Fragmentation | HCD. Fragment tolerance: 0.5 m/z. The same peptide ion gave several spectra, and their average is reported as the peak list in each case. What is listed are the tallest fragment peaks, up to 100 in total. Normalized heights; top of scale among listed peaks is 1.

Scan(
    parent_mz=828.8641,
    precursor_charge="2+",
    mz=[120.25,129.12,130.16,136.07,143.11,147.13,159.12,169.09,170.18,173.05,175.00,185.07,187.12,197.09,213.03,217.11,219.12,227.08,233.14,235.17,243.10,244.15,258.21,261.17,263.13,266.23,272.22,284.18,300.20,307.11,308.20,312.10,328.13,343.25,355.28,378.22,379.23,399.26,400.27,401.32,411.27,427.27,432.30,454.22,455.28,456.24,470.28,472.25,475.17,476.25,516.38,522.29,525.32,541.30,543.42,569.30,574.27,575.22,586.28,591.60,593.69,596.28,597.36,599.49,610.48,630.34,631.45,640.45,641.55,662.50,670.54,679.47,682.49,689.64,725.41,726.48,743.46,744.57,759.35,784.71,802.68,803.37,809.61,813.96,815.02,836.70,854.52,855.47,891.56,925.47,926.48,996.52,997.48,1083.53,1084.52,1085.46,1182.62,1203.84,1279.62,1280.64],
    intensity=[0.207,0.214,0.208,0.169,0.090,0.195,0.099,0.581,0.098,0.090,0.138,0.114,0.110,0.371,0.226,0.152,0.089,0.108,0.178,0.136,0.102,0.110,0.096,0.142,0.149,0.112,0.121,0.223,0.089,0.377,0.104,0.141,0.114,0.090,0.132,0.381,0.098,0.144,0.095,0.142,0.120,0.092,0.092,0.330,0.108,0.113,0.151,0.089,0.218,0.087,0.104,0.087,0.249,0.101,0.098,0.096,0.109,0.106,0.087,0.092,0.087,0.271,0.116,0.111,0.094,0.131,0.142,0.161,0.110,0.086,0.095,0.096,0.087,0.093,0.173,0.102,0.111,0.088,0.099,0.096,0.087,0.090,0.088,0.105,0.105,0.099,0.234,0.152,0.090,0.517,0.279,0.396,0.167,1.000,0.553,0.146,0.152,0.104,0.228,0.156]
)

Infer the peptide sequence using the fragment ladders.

Precursor m/z = 828.8641, charge = 2+, neutral mass = 1655.714 Da.

Reading from the C-terminal end, the y series starts at water plus a proton (19.018):
y1 147.13: +128.11 = K/Q
y(n) 307.11: +159.98 = tentatively C + G, order unknown
y(n) 454.22: +147.11 = F
y(n) 525.32: +71.10 = A
y(n) 596.28: +70.96 = A
y(n) 725.41: +129.13 = E
y(n) 854.52: +129.11 = E
y(n) 925.47: +70.95 = A
y(n) 996.52: +71.05 = A
y(n) 1083.53: +87.01 = S
y(n) 1182.62: +99.09 = V
y(n) 1279.62: +97.00 = P
Step from the last y ion to MH+: 377.10 = a gap, left open

b-ion ladder, read starting at the N-terminus, from a single proton (1.007):
b2 263.13: +262.12 = tentatively D + F, or D + M(+15.99), or M + M, or V + Y, order unknown
b3 378.22: +115.09 = D
b4 475.17: +96.95 = P
b5 574.27: +99.10 = V
b(n) 803.37: +229.10 = tentatively D + N, or K/Q + T, order unknown

Sequence with mass gaps: [262.12]DPVSAAEEAAF[159.98](K/Q).

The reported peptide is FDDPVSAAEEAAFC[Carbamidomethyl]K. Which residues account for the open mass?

- FD: calculated 262.095, observed 262.12
- C[Carbamidomethyl]: calculated 160.031, observed 159.98
Its calculated mass is 1655.714 Da, and the precursor gives 1655.714.

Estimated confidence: high, 99%
Assignments: y1-18 at 129.12, y1 at 147.13, a2 at 235.17, b2 at 263.13, y2 at 307.11, b3 at 378.22, b3 iso1 at 379.23, y3 at 454.22, y3 iso1 at 455.28, b4 at 475.17, b4 iso1 at 476.25, y4 at 525.32, b5 at 574.27, y5 at 596.28, y5 iso1 at 597.36, y12(2+) at 640.45, y6 at 725.41, y6 iso1 at 726.48, b8 at 803.37, y7 at 854.52, y7 iso1 at 855.47, y8 at 925.47, y8 iso1 at 926.48, y9 at 996.52, y9 iso1 at 997.48, y10 at 1083.53, y10 iso1 at 1084.52, y11 at 1182.62, y12 at 1279.62, y12 iso1 at 1280.64